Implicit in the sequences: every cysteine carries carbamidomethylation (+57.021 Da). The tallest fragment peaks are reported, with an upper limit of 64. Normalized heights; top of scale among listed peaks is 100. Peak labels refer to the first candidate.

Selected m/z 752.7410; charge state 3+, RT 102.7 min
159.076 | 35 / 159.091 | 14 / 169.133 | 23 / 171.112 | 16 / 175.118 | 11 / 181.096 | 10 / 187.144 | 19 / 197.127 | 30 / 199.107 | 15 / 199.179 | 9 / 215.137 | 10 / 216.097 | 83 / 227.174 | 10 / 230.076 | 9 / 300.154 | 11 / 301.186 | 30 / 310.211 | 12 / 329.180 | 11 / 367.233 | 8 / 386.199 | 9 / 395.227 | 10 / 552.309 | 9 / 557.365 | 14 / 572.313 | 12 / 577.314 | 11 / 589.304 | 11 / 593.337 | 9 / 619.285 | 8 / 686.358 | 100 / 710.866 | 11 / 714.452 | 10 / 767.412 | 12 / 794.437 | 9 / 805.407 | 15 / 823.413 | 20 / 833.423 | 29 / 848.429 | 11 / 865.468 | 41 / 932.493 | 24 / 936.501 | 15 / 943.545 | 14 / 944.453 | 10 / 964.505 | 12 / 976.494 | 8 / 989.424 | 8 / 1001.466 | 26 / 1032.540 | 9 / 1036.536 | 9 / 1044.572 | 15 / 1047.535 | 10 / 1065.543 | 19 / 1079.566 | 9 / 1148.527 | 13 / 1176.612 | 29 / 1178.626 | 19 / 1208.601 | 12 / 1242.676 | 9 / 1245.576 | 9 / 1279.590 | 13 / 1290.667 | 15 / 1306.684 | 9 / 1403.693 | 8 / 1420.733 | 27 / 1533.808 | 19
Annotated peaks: 589.304 y4; 686.358 y5; 823.413 y6; 936.501 y7; 1065.543 y8; 1178.626 y9; 1306.684 y10; 1420.733 y11; 710.866 y11(2+); 1533.808 y12; 767.412 y12(2+); 865.468 y14(2+); 159.076 b2; 216.097 b3; 329.180 b4; 386.199 y3-17; 1047.535 y8-18; 1403.693 y11-17; 301.186 a4; 169.133 int PV-28; 171.112 int GL; 181.096 int PT-18; 197.127 int PV; 199.107 int PT; 310.211 int PVI; 395.227 int PTPV; 552.309 int PVINQ; 159.091 imm. W
Proposed sequence: SAGLPTPVINQIELHPWQQK
Posterior probability: 99%
PTMs: none | Calculated mass: 2255.2063 Da | Precursor error: -2.2 ppm | Cleavages seen: 13 of 19 | From protein: NADP-dependent oxidoreductase domain-containing protein (MEDL_73, A0A8S3PLS9) | Residues: 160-179 | Species: Mytilus edulis

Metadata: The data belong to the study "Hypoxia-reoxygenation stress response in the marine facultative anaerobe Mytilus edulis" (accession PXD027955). Taxonomy: Mytilus edulis. Sample details: material: digestive gland mitochondria; extract: phosphoprotein enrichment; treatment: hypoxia-reoxygenation (10 min anoxia, 15 min reoxygenation). Protease used: trypsin. The instrument was Q Exactive.